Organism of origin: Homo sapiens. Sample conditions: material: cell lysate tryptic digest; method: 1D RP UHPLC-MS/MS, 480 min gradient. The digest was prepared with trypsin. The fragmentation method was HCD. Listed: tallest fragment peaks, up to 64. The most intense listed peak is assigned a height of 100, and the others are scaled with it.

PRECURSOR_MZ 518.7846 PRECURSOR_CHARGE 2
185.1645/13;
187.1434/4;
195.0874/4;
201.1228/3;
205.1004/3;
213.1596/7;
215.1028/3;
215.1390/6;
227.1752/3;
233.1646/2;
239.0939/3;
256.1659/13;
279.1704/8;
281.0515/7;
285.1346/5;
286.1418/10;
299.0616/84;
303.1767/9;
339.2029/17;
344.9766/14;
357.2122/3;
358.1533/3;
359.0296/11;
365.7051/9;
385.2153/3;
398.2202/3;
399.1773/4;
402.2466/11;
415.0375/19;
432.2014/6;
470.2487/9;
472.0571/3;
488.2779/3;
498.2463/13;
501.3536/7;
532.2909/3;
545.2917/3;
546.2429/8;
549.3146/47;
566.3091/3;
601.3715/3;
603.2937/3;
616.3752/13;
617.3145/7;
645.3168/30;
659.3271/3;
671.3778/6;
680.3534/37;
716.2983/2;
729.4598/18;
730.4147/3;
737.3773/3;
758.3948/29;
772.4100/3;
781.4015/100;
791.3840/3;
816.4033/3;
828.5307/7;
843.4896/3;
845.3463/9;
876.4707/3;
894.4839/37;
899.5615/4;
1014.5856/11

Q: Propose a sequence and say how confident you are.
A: [+43.0058]-VITMFVQR (very high, 99%)

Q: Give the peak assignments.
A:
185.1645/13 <n/a>;
187.1434/4 <internal IT-28>;
195.0874/4 <n/a>;
201.1228/3 <n/a>;
205.1004/3 <n/a>;
213.1596/7 <n/a>;
215.1028/3 <n/a>;
215.1390/6 <internal IT>;
227.1752/3 <n/a>;
233.1646/2 <n/a>;
239.0939/3 <n/a>;
256.1659/13 <b2>;
279.1704/8 <n/a>;
281.0515/7 <n/a>;
285.1346/5 <n/a>;
286.1418/10 <n/a>;
299.0616/84 <n/a>;
303.1767/9 <y2>;
339.2029/17 <b3-18>;
344.9766/14 <n/a>;
357.2122/3 <b3>;
358.1533/3 <n/a>;
359.0296/11 <n/a>;
365.7051/9 <n/a>;
385.2153/3 <y3-17>;
398.2202/3 <n/a>;
399.1773/4 <n/a>;
402.2466/11 <y3>;
415.0375/19 <n/a>;
432.2014/6 <n/a>;
470.2487/9 <n/a>;
472.0571/3 <n/a>;
488.2779/3 <n/a>;
498.2463/13 <n/a>;
501.3536/7 <n/a>;
532.2909/3 <y4-17>;
545.2917/3 <n/a>;
546.2429/8 <n/a>;
549.3146/47 <y4>;
566.3091/3 <n/a>;
601.3715/3 <n/a>;
603.2937/3 <n/a>;
616.3752/13 <n/a>;
617.3145/7 <b5-18>;
645.3168/30 <n/a>;
659.3271/3 <n/a>;
671.3778/6 <n/a>;
680.3534/37 <y5>;
716.2983/2 <n/a>;
729.4598/18 <n/a>;
730.4147/3 <n/a>;
737.3773/3 <n/a>;
758.3948/29 <n/a>;
772.4100/3 <n/a>;
781.4015/100 <y6>;
791.3840/3 <n/a>;
816.4033/3 <n/a>;
828.5307/7 <n/a>;
843.4896/3 <n/a>;
845.3463/9 <n/a>;
876.4707/3 <y7-18>;
894.4839/37 <y7>;
899.5615/4 <n/a>;
1014.5856/11 <n/a>